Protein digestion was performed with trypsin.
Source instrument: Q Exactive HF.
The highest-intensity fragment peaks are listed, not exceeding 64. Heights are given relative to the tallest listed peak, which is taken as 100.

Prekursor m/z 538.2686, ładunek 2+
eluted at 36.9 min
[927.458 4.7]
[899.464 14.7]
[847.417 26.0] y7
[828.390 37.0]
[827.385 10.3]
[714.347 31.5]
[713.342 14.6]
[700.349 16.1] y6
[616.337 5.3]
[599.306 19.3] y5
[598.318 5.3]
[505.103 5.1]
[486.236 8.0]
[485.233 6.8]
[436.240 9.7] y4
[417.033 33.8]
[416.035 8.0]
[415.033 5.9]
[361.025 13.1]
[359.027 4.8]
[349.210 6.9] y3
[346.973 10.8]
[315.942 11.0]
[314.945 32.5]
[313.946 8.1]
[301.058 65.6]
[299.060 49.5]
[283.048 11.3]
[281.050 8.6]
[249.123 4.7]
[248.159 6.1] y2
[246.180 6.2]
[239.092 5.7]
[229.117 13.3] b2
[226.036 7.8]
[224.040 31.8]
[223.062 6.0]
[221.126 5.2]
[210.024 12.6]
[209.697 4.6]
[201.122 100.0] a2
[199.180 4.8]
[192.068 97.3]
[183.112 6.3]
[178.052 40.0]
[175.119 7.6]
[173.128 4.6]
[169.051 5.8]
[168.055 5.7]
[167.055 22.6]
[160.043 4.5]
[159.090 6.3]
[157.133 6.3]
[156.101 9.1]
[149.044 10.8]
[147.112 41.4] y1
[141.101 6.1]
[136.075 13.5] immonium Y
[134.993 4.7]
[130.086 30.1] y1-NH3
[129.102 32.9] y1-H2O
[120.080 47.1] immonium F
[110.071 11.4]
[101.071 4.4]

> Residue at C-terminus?
Lysine, K.

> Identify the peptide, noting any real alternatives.
DIFTYSTTK [very strong]

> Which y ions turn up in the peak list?
y1, y2, y3, y4, y5, y6 and y7.

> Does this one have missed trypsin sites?
Missed sites: 0.